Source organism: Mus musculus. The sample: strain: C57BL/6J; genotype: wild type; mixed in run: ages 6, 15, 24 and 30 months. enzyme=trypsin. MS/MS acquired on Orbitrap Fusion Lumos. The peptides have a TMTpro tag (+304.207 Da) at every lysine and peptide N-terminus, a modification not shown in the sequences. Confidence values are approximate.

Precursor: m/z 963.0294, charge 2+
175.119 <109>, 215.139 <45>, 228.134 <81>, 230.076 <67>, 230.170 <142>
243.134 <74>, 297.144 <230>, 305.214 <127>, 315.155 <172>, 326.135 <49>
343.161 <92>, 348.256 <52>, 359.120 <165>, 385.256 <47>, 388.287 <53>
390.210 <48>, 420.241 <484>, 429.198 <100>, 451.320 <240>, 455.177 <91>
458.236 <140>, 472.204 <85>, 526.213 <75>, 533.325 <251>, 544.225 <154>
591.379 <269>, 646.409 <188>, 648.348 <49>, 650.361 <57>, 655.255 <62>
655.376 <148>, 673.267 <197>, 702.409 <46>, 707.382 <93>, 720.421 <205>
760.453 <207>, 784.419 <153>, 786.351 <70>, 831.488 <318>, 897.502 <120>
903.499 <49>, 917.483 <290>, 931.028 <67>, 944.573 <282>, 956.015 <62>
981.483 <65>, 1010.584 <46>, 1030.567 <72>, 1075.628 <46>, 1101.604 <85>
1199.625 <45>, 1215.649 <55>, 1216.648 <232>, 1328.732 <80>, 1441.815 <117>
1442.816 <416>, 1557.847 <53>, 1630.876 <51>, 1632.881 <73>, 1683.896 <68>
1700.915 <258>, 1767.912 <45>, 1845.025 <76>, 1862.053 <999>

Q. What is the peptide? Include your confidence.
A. DLLNALPSM(+15.99)FINTR (0.99)

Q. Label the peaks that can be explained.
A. y1 175.119, intact tag 305.214, y3 390.210, b1 420.241, b2 533.325, b3 646.409, y5 650.361, b4 760.453, b5 831.488, y8-CH4SO 917.483, precursor-CH4SO 2+ 931.028, b6 944.573, y8 981.483, y9-CH4SO 1030.567, y10-CH4SO 1101.604, y11-CH4SO 1215.649, y12-CH4SO 1328.732, y13-CH4SO 1441.815

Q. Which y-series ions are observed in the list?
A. y1, y3, y5 and y8.

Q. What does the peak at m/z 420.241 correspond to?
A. Ion: b1. m/z: 420.241. Corresponds to the first residue (D), charge 1+.